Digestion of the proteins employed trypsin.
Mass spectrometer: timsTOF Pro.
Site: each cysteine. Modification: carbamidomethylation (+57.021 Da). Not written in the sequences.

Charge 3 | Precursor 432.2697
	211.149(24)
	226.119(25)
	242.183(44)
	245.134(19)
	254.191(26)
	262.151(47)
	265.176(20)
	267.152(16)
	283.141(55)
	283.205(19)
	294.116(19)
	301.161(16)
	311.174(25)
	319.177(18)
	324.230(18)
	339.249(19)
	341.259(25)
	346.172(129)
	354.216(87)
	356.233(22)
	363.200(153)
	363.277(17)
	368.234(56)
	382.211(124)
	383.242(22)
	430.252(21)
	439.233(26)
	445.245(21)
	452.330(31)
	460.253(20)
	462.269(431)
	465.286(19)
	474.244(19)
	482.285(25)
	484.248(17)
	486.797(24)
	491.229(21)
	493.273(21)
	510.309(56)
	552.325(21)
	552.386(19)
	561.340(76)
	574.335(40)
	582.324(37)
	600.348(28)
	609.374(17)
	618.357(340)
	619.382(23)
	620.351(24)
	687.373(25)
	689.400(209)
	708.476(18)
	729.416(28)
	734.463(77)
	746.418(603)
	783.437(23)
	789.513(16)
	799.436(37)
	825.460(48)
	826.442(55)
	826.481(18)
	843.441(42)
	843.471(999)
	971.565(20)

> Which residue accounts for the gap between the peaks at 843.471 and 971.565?
The gap equals 128.094 and corresponds to lysine (K), which has a residue mass of 128.095.

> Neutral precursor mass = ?
1293.787 Da, where the mass equals 3 times (m/z − 1.00728).

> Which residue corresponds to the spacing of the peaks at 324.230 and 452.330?
The two peaks differ by 128.100; this matches lysine (K), residue mass 128.095.

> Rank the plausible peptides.
  PILKPGAGVVTSR (secure)

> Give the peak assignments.
226.119 -> int. PGA | 262.151 -> y(2) | 283.141 -> int. PGAG | 324.230 -> b(3) | 346.172 -> y(3)-NH3 | 354.216 -> int. KPGA | 363.200 -> y(3) | 382.211 -> int. PGAGV | 445.245 -> y(4)-NH3 | 452.330 -> b(4) | 462.269 -> y(4) | 552.325 -> b(12)-NH3++ | 561.340 -> y(5) | 600.348 -> y(6)-H2O | 618.357 -> y(6) | 689.400 -> y(7) | 734.463 -> b(8) | 746.418 -> y(8) | 825.460 -> y(9)-H2O | 826.442 -> y(9)-NH3 | 843.471 -> y(9) | 971.565 -> y(10)